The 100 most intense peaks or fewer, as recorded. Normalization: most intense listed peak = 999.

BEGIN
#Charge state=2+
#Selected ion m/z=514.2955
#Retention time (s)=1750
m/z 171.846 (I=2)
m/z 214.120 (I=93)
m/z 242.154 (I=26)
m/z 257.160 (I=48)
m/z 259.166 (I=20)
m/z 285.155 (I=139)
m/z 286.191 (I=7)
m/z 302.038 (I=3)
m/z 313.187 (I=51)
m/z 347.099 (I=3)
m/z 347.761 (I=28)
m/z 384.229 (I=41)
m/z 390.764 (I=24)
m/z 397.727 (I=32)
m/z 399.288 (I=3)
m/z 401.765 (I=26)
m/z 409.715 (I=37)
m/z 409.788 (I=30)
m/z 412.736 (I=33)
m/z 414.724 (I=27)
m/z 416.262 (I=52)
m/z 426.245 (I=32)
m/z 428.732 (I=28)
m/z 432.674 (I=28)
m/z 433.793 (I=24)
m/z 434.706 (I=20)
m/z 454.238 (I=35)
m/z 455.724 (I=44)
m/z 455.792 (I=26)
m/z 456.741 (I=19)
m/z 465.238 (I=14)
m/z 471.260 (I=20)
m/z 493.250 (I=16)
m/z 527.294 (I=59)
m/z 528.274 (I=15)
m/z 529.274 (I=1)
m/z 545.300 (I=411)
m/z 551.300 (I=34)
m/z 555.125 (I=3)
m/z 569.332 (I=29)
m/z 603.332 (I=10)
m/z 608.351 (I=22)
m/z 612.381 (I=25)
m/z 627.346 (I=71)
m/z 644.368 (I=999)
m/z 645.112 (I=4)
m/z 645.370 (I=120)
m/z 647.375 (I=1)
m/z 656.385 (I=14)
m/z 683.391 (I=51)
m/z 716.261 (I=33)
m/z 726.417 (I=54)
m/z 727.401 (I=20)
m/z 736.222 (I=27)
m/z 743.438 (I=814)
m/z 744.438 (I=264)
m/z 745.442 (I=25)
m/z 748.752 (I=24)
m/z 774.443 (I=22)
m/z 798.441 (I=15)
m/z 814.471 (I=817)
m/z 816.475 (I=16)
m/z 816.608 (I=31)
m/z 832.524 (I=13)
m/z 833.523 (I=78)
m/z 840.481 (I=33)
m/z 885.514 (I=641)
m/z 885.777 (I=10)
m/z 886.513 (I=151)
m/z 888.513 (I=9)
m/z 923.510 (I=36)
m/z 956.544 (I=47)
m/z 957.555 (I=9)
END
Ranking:
1) AAAAVVEQIR: confident
Error: -5.6 ppm
Matched intensity: 81%
Bonds covered: 7 of 9
Neutral mass: 1026.576 Da
Residues whose order the peaks leave open: Q8-R10
What each peak is: 214.120 b3, 257.160 a4, 285.155 b4, 313.187 internal AAAV, 384.229 b5, 416.262 y3, 527.294 y4-18, 528.274 y4-17, 529.274 y4-17 13C, 545.300 y4, 627.346 y5-17, 644.368 y5, 645.370 y5 13C, 726.417 y6-17, 743.438 y6, 744.438 y6 13C, 745.442 y6 13C2, 814.471 y7, 885.514 y8, 886.513 y8 13C, 956.544 y9, 957.555 y9 13C

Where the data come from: Digestion protease: trypsin. Instrument for these spectra: timsTOF Pro.